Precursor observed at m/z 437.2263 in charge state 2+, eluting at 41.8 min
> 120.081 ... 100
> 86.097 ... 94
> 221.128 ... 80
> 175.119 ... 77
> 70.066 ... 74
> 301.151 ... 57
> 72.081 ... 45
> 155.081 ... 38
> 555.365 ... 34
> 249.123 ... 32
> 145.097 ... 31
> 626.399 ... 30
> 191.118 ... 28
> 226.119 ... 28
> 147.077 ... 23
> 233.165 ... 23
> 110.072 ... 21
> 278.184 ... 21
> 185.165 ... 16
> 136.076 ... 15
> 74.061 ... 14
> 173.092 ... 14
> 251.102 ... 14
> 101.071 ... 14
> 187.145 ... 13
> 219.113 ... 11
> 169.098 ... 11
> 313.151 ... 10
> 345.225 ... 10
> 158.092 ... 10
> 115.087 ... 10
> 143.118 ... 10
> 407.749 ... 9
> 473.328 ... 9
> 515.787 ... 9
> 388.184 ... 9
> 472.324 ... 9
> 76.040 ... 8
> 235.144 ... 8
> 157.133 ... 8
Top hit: LFGPASPGAG
Confidence in the match: 90%
PTMs: none | Theoretical neutral mass: 872.4392 Da | Error: -1.3 ppm | Cleavages seen: 4 of 9 | Protein match: GH26 domain-containing protein (FRAAL1792, Q0RPT5) | Location: 324-333 | Organism: Frankia alni | Precursor neutral mass: 872.438 Da
Peaks accounted for: 76.04 (y1), 147.08 (y2), 301.15 (y4), 388.18 (y5), 233.17 (a2), 226.12 (int. GPA), 313.15 (int. GPAS), 70.07 (imm. P), 86.10 (imm. L/I), 120.08 (imm. F)

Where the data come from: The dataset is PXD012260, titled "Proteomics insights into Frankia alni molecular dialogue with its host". The sample was taken from Frankia alni ACN14a. The digestion used trypsin. Mass spectrometer: Q Exactive.